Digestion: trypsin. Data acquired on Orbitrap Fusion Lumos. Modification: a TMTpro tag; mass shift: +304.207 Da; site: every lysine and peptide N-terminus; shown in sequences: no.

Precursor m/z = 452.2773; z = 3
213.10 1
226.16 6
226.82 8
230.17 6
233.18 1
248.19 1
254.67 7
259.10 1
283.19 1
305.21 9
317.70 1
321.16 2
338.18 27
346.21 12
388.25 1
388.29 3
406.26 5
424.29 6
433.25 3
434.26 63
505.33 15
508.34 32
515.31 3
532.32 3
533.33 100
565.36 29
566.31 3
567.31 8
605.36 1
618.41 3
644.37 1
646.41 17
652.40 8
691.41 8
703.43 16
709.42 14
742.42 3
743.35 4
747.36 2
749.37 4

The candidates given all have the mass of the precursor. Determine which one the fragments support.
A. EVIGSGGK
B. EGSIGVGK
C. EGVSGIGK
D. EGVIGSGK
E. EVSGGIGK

EVIGSGGK, candidate A. Matched b and y ions: 11 for A, 5 for B, 4 for C, 6 for D and 5 for E.

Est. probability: 99%
Fragment ions: 226.16 (y1²⁺), 508.34 (y2), 254.67 (y2²⁺), 565.36 (y3), 283.19 (y3²⁺), 652.40 (y4), 709.42 (y5), 434.26 (b1), 533.33 (b2), 646.41 (b3), 703.43 (b4), 317.70 (y4-H2O²⁺), 691.41 (y5-H2O), 346.21 (y5-H2O²⁺), 515.31 (b2-H2O), 406.26 (a1), 505.33 (a2), 618.41 (a3), 259.10 (internal GSGG), 305.21 (tag ion)